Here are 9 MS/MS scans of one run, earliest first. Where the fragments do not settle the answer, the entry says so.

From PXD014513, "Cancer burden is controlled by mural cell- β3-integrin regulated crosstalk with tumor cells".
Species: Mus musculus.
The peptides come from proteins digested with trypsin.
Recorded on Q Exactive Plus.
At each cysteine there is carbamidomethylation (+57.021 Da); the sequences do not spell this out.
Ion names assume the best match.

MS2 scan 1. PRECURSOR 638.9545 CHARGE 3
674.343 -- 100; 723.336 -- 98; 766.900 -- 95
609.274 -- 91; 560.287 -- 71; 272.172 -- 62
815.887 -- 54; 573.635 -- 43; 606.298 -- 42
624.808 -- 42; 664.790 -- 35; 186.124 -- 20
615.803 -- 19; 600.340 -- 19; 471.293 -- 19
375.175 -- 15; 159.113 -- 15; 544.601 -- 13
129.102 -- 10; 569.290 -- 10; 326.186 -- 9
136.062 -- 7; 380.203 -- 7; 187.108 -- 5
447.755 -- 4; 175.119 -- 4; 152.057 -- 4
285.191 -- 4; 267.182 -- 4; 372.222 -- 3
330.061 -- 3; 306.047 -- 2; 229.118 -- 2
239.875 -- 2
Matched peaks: 159.113 = a2; 175.119 = y1; 186.124 = internal-GK; 187.108 = b2; 229.118 = internal-VE; 272.172 = y2; 285.191 = internal-VGK; 326.186 = y6-H3PO4^2; 372.222 = b4; 375.175 = y6^2; 471.293 = b5; 600.340 = b6; 606.298 = precursor-H3PO4^3; 609.274 = y11-H3PO4^2; 723.336 = y13-H3PO4^2; 815.887 = y15-H3PO4^2
Interpretation: SVGKVEPSSQS[Phospho]PGRS[Phospho]PR
Chance of being right: 60%
Also possible: SVGKVEPS[Phospho]SQSPGRS[Phospho]PR (15%); SVGKVEPSS[Phospho]QSPGRS[Phospho]PR (10%)
Positional isomers that this scan does not fully resolve.
Species: Mus musculus
Precursor neutral mass: 1913.842 Da

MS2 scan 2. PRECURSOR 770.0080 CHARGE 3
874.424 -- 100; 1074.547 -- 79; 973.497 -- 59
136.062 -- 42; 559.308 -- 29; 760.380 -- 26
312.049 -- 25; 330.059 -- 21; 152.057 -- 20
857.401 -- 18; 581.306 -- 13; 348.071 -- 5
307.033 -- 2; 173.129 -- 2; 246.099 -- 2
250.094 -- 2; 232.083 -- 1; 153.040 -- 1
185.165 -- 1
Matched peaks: 559.308 = y5; 760.380 = y7; 857.401 = y8-NH3; 874.424 = y8; 973.497 = y9; 1074.547 = y10
Interpretation: SKS[Phospho]NSLS[Phospho]EQLTVNSNPDTVK
Chance of being right: 15%
Also possible: S[Phospho]KSNSLS[Phospho]EQLTVNSNPDTVK (15%); S[Phospho]KSNS[Phospho]LSEQLTVNSNPDTVK (15%); SKSNS[Phospho]LS[Phospho]EQLTVNSNPDTVK (15%)
Positional isomers that this scan does not fully resolve.
Precursor neutral mass: 2307.002 Da

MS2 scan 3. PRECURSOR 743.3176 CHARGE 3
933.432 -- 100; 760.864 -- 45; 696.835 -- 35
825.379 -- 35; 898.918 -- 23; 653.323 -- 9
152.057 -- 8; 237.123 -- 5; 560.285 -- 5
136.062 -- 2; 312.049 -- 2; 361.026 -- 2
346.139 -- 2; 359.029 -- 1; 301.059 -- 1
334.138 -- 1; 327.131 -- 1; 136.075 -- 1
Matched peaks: 136.075 = Imm-Y; 237.123 = a2; 334.138 = b3-H3PO4; 560.285 = y11^2; 653.323 = y12^2; 696.835 = y13^2; 760.864 = y14^2; 825.379 = y15^2; 898.918 = y16^2; 933.432 = y17-H3PO4^2
Interpretation: TYS[Phospho]FEQSWSSSRPASQSGR
Chance of being right: 85%
Elemental formula: C91H135N28O36P
Bonds covered: 6 of 18
Species: Mus musculus
Precursor neutral mass: 2226.931 Da
Order not fixed by the main ion series: T1-S3, S9-R19

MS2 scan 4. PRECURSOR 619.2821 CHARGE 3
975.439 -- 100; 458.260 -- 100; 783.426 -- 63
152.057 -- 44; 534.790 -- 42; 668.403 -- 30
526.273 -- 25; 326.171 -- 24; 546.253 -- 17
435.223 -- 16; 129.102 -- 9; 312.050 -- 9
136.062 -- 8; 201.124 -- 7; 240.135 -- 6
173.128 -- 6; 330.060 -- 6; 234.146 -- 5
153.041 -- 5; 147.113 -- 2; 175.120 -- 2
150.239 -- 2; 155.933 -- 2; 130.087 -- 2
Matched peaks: 129.102 = y1-H2O; 130.087 = y1-NH3; 147.113 = y1; 173.128 = internal-SL-CO; 201.124 = internal-SL; 234.146 = y2; 240.135 = b2-H2O; 326.171 = internal-PLD; 435.223 = y4; 458.260 = b4; 546.253 = y5-NH3; 668.403 = b6; 783.426 = b7; 975.439 = y9-H3PO4
Interpretation: KESLPLDLS[Phospho]DDQSNSK
Chance of being right: 90%
Elemental formula: C73H123N20O34P
Bonds covered: 6 of 15
Species: Mus musculus
Precursor neutral mass: 1854.824 Da
Order not fixed by the main ion series: K1-L4, P5-L6, L8-Q12, S13-N14

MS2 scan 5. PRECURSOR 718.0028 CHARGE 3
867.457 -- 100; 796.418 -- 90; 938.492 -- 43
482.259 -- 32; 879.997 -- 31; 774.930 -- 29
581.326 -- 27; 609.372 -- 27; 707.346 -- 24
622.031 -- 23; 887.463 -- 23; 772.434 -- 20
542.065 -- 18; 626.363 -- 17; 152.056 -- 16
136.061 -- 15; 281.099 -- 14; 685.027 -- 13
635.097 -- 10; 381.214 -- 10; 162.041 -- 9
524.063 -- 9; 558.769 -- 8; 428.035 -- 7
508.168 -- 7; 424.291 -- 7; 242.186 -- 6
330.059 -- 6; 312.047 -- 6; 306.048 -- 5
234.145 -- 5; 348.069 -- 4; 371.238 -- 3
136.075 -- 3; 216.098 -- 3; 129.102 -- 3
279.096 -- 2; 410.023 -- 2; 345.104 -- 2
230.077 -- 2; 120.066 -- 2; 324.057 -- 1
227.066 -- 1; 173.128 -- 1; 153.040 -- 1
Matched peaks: 129.102 = y1-H2O; 136.075 = Imm-Y; 216.098 = internal-SQ; 230.077 = internal-DN; 234.145 = y2; 242.186 = b2; 279.096 = internal-YD; 345.104 = internal-DND; 381.214 = y3; 424.291 = b4-H3PO4; 482.259 = y4; 508.168 = internal-YDND; 558.769 = b10-H3PO4^2; 581.326 = y5; 609.372 = b6-H3PO4; 707.346 = b6; 772.434 = b7-H3PO4; 796.418 = y7; 867.457 = y8; 887.463 = b8-H3PO4; 938.492 = y9
Interpretation: KLS[Phospho]IGQYDNDAASQVTFSK
Chance of being right: 99%
Elemental formula: C90H143N24O35P
Bonds covered: 9 of 18
Species: Mus musculus
Precursor neutral mass: 2150.987 Da
Order not fixed by the main ion series: K1-L2, S3-Q6, Y7-D10, S13-Q14, S18-K19

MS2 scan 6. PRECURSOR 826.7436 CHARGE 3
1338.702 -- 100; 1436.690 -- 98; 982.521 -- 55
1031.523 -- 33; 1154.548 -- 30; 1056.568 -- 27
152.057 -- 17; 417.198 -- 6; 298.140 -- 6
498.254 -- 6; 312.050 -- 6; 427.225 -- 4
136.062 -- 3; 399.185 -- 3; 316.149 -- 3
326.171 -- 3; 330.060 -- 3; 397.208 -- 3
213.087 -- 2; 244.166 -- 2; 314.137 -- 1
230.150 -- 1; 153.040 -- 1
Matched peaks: 213.087 = internal-PD; 230.150 = internal-TK; 244.166 = y2; 298.140 = b3-H2O; 314.137 = internal-TPD; 316.149 = b3; 326.171 = internal-PDI; 397.208 = internal-PDIA; 399.185 = b4-H2O; 417.198 = b4; 498.254 = internal-PDIAT; 982.521 = y19-H3PO4^2; 1031.523 = y19^2; 1056.568 = y10-H3PO4; 1154.548 = y10; 1338.702 = y13-H3PO4; 1436.690 = y13
Interpretation: DSITPDIATKPGQPLFLDSAS[Phospho]PK
Chance of being right: 45%
Also possible: DSITPDIATKPGQPLFLDS[Phospho]ASPK (10%)
Positional isomers that this scan does not fully resolve.
Precursor neutral mass: 2477.209 Da

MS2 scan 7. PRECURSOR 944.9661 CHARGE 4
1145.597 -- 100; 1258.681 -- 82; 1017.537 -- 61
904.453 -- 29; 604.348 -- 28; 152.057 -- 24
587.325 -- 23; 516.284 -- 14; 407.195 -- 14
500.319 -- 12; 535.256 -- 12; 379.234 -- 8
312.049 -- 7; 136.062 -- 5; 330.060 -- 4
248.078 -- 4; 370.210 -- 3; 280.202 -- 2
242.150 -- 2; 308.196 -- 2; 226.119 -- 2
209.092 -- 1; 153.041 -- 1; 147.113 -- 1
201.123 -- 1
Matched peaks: 147.113 = y1; 209.092 = b2-NH3; 226.119 = b2; 242.150 = internal-QI; 308.196 = internal-PPL; 370.210 = internal-QQI; 379.234 = internal-PPLA; 407.195 = y3; 516.284 = b5-NH3; 535.256 = y4; 604.348 = b6; 904.453 = y7; 1017.537 = y8; 1145.597 = y9; 1258.681 = y10
Interpretation: QPPPLAPQS[Phospho]PQGGVLGGGSSNQQQQIQLQQLQMEK
Chance of being right: 60%
Also possible: QPPPLAPQSPQGGVLGGGS[Phospho]SNQQQQIQLQQLQMEK (15%); QPPPLAPQSPQGGVLGGGSS[Phospho]NQQQQIQLQQLQMEK (15%)
Positional isomers that this scan does not fully resolve.
Species: Mus musculus
Precursor neutral mass: 3775.835 Da

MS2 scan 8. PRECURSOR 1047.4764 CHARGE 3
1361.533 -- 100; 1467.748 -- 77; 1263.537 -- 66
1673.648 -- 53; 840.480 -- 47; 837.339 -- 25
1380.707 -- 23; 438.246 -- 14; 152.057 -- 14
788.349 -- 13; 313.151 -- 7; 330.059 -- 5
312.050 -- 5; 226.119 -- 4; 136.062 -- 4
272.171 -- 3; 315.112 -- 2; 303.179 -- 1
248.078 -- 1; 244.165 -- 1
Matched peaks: 226.119 = internal-PQ; 244.165 = y2; 313.151 = internal-SPQ; 788.349 = y8-H3PO4; 837.339 = y16^2; 840.480 = b8; 1263.537 = y13-H3PO4; 1361.533 = y13; 1380.707 = b13; 1467.748 = b14; 1673.648 = y16
Interpretation: KPSLVSDLPWEGASPQSPSFSGSEDSGS[Phospho]PK
Chance of being right: 20%
Also possible: KPSLVSDLPWEGASPQSPSFS[Phospho]GSEDSGSPK (20%); KPSLVSDLPWEGASPQSPS[Phospho]FSGSEDSGSPK (10%); KPSLVSDLPWEGASPQSPSFSGSEDS[Phospho]GSPK (5%)
Positional isomers that this scan does not fully resolve.
Precursor neutral mass: 3139.407 Da

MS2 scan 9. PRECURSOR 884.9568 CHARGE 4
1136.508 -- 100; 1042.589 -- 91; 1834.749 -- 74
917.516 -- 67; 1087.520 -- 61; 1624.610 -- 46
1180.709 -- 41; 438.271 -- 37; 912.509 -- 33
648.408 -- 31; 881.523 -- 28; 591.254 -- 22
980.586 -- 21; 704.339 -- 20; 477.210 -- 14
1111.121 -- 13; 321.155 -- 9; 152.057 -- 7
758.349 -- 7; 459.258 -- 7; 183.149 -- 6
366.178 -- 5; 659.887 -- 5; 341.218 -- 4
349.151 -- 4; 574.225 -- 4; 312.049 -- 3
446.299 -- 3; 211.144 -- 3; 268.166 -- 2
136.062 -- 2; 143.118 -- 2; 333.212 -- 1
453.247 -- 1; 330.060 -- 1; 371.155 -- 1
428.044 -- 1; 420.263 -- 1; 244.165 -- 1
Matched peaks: 333.212 = y3; 349.151 = b4-H3PO4; 446.299 = y4; 453.247 = internal-PQNL; 477.210 = b5-H3PO4; 591.254 = b6-H3PO4; 704.339 = b7-H3PO4; 881.523 = y8; 912.509 = y26^3; 980.586 = y9; 1042.589 = y19^2; 1111.121 = y20^2; 1180.709 = y11
Interpretation: [Gln->pyro-Glu]-QAS[Phospho]PQNLGSSGLLHPQMSPLLHSLVGQHILSVK
Chance of being right: 85%
Elemental formula: C153H251N44O48PS
Bonds covered: 8 of 32
Species: Mus musculus
Precursor neutral mass: 3535.798 Da
Order not fixed by the main ion series: Q1-L7, G8-L13, P15-H22, S23-L24, G26-I29, S31-K33